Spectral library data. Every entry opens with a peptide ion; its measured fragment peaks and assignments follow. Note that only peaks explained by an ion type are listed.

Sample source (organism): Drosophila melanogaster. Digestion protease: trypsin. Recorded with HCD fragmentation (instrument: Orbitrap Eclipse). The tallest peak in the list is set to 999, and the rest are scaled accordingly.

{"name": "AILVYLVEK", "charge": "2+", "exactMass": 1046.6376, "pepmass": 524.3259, "mass": [157.133, 863.523, 185.128, 651.371, 136.075, 376.224, 129.102, 750.440, 489.308, 375.225, 298.213, 488.309, 276.155, 130.086, 147.113, 258.145], "height": [999, 517, 500, 453, 427, 311, 278, 225, 225, 214, 184, 152, 122, 92, 89, 72], "ann": ["a2", "y7", "b2", "y5", "imm(Y)", "int(LVY)", "y1-H2O", "y6", "int(ILVY)", "y3", "b3", "y4", "y2", "y1-NH3", "y1", "y2-H2O"]}
Confidence: 99%